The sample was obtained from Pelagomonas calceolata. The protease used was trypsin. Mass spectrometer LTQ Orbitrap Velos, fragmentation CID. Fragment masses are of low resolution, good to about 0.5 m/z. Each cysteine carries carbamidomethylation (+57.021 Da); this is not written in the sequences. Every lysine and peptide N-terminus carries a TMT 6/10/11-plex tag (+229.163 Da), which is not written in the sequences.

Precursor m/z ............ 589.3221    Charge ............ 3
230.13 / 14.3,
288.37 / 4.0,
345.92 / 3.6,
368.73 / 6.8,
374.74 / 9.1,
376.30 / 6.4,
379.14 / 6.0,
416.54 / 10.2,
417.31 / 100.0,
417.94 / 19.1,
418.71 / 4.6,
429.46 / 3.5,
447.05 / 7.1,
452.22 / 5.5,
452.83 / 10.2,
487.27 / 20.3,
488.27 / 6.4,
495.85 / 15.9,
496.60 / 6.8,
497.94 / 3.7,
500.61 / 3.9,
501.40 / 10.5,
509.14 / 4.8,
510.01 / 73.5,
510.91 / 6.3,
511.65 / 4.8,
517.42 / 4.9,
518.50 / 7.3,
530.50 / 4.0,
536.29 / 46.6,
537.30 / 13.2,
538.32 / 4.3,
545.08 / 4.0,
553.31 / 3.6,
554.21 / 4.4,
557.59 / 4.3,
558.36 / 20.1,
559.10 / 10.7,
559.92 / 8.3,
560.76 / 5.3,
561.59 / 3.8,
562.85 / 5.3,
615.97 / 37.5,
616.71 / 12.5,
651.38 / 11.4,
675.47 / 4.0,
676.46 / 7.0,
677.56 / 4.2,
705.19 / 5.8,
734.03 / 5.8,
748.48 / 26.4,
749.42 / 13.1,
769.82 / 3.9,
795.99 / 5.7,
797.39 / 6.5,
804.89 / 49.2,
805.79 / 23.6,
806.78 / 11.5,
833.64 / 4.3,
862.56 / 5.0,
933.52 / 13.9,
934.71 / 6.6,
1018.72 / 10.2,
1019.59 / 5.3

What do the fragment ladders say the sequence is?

The uncharged mass of the precursor at m/z 589.3221 (3+) is 1764.944 Da.

y series | from C-terminus | start H2O + H+ (19.018):
y1 376.30: +357.28 = K(+229.16)
y2 536.29: +159.99 = C(+57.02)
y3 651.38: +115.09 = D
y4 748.48: +97.10 = P
y5 862.56: +114.08 = N
y6 933.52: +70.96 = A
From the last y ion to the whole peptide (MH+): 832.43 = an unresolved gap

Start at 1.007 (a proton) and follow the b series from the N-terminus:
b ion 833.64: +832.63 = an unresolved gap
b ion 1018.72: +185.08 = a gap that may be A + N, or G + Q (this step gives no order)

Together the steps give <gap 832.63>ANPDCK, with each open stretch written as its mass.

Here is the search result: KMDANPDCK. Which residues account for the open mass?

[+229.1629]-K[+229.1629]MD weighs 832.488, for the gap of 832.63.
Peptide mass: 1764.947 Da (calculated).

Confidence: 99%
Ions assigned: 374.74 is y4^2 | 376.30 is y1 | 417.31 is b3^2 | 452.83 is b4^2 | 510.01 is b5^2 | 536.29 is y2 | 537.30 is y2 iso1 | 558.36 is b6^2 | 615.97 is b7^2 | 651.38 is y3 | 748.48 is y4 | 749.42 is y4 iso1 | 833.64 is b3 | 862.56 is y5 | 933.52 is y6 | 934.71 is y6 iso1 | 1018.72 is b5 | 1019.59 is b5 iso1